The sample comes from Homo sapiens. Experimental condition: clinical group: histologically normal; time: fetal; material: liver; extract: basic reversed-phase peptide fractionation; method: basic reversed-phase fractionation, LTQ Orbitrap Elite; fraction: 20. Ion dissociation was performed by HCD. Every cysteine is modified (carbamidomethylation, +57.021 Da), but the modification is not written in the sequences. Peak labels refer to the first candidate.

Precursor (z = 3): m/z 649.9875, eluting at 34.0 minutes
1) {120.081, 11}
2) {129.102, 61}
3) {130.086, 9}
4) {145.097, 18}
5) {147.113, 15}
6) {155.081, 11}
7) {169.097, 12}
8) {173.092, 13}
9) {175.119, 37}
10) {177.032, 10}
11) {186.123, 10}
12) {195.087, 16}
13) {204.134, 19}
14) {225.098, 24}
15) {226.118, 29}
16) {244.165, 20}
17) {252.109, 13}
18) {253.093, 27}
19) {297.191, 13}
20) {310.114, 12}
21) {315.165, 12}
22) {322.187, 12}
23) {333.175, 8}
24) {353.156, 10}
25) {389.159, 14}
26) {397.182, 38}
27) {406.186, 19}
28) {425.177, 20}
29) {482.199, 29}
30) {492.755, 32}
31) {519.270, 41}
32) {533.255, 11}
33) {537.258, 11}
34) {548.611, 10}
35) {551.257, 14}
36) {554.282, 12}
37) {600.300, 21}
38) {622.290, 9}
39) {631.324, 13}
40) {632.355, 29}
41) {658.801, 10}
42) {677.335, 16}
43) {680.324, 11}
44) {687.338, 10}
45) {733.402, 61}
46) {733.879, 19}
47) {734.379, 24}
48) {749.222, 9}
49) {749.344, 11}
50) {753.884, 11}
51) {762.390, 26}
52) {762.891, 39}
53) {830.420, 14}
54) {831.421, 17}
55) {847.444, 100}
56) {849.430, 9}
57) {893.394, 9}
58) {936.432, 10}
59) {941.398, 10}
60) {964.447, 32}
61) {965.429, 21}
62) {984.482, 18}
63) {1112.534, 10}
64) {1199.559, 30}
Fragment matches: {"y1 +R": 175.119, "y3 +CA": 406.186, "y4 +I": 519.270, "y5 +I": 632.355, "y6 +T": 733.402, "y7 +N": 847.444, "y8(2+) +H": 492.755, "y11(2+) +SGA": 600.300, "y14(2+) +PAV": 733.879, "y15(2+) +G": 762.390, "y16(3+) +H": 554.282, "b2 +TA": 173.092, "b4 +DH": 425.177, "b5 +G": 482.199, "b11": 964.447, "b12(2+) +H": 551.257, "b14(2+) +NT": 658.801, "y3-NH3": 389.159, "y7-NH3": 830.420, "y15-NH3(2+)": 753.884, "b2-H2O": 155.081, "a2": 145.097, "a4": 397.182, "int(PA)": 169.097, "int(HG)": 195.087, "int(DH-CO)": 225.098, "int(GPA)": 226.118, "int(HN)": 252.109, "int(DH)": 253.093, "int(DHG)": 310.114, "int(AVSG)": 315.165, "int(HNT)": 353.156, "y14(2+) isotope": 734.379, "y15(2+) isotope": 762.891}
Putative peptide: TADHGPAVSGAHNTIICAR
Confidence: very high, 99%
Chemical formula: C80H130N28O27S | Theoretical neutral mass: 1946.9381 Da | Precursor mass error: +1.3 ppm